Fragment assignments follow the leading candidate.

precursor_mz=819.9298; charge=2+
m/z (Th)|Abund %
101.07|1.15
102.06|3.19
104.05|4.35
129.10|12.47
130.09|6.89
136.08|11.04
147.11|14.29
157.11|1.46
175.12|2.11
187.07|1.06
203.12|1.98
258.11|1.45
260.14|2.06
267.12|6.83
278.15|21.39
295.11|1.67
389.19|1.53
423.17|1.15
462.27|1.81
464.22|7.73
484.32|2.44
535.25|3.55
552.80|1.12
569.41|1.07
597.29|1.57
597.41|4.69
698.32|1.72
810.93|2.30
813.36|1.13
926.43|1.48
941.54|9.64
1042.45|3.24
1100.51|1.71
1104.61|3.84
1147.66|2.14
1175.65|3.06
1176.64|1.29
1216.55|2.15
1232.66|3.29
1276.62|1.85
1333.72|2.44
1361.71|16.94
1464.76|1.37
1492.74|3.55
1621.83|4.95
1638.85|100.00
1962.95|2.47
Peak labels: 147.11: y1+, 278.15: y2+, 464.22: y4+, 535.25: y5+, 698.32: y6+, 1042.45: y10+, 484.32: b4+, 597.41: b5+, 941.54: b9+, 1104.61: b10+, 552.80: b10++, 1175.65: b11+, 1232.66: b12+, 1361.71: b13+, 1492.74: b14+, 129.10: y1-H2O+, 130.09: y1-NH3+, 260.14: y2-H2O+, 389.19: y3-H2O+, 462.27: b9-H2O++, 569.41: a5+, 1333.72: a13+, 810.93: precursor-H2O++, 1638.85: precursor+, 187.07: internal GE, 258.11: internal AGE, 102.06: imm. E, 104.05: imm. M, 136.08: imm. Y
Peptide candidates:
1. RTILIGGTEYAGEMK 99%
Mods: none
Elemental formula: C71H119N19O23S
Theoretical neutral mass: 1637.8447 Da
Precursor error: +0.2 ppm
Backbone bonds with an ion: 8 of 14
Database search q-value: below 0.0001
From protein: Phosphoenolpyruvate carboxykinase (ATP) (pckA, P54418)
Protein's organism: Bacillus subtilis
Order not fixed by the main ion series: R1-L4, G6-E9

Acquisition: The sample was sourced from Bacillus subtilis subsp. subtilis str. 168. Sample conditions: strain: 168. The protease used was trypsin. Tandem mass spectra were obtained on Q Exactive.